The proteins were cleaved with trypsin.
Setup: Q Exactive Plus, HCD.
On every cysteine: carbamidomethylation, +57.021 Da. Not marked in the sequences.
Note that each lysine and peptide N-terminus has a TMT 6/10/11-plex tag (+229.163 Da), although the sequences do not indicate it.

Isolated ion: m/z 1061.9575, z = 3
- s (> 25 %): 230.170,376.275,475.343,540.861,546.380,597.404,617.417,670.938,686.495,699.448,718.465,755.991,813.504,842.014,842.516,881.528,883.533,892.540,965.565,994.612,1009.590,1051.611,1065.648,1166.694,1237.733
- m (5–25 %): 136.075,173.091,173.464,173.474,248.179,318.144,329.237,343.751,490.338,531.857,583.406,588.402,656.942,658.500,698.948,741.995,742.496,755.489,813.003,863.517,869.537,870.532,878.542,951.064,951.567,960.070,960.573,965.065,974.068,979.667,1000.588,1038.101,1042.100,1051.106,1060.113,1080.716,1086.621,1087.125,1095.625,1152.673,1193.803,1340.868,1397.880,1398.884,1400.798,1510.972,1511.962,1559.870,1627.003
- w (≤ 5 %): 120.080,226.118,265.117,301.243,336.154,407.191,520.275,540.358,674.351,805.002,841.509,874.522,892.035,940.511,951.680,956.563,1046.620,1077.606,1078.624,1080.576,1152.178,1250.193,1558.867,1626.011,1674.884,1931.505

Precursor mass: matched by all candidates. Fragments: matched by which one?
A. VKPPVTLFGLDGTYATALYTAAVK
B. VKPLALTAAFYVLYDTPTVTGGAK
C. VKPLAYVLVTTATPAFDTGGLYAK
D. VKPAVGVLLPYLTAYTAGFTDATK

A
Matched fragment ions of the b and y series: 36 for A, 4 for B, 4 for C and 5 for D.

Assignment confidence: 0.99
Marked peaks: 881.53: y(6), 699.45: b(9)^2, 718.47: y(5), 813.50: b(11)^2, 376.28: y(1), 883.53: b(13)-H2O^2, 546.38: y(3), 994.61: y(7), 686.50: b(2), 892.54: b(13)^2, 597.40: b(7)^2, 617.42: y(4), 670.94: b(8)^2, 1065.65: y(8), 842.52: b(12)^2 iso1, 475.34: y(2), 1166.69: y(9), 965.57: b(14)-NH3^2, 1051.61: b(16)-H2O^2 iso1, 540.86: b(6)^2, 842.01: b(12)^2, 230.17: intact tag, 755.99: b(10)^2, 1009.59: b(15)^2, 1237.73: y(10), 965.07: b(14)-H2O^2, 490.34: b(5)^2, 1051.11: b(16)-H2O^2, 1087.13: b(17)-NH3^2, 1193.80: b(7), 974.07: b(14)^2, 1340.87: b(8), 979.67: b(5), 1080.72: b(6), 1060.11: b(16)^2, 1400.80: y(11), 1095.63: b(17)^2, 136.08: immonium Y, 329.24: b(1), 1398.88: b(9) iso1, 1152.67: b(18)^2 iso1, 1086.62: b(17)-H2O^2, 658.50: a(2), 588.40: b(7)-H2O^2, 1397.88: b(9), 343.75: b(2)^2, 1510.97: b(10), 1559.87: y(13) iso1, 531.86: b(6)-H2O^2, 1000.59: b(15)-H2O^2, 1627.00: b(11) iso1, 318.14: int TYA-H2O, 173.09: int AT, 863.52: y(6)-H2O, 1626.01: b(11), 120.08: immonium F, 301.24: a(1), 1558.87: y(13), 265.12: int TY, 951.68: a(5), 336.15: int TYA, 1152.18: b(18)^2, 407.19: int YATA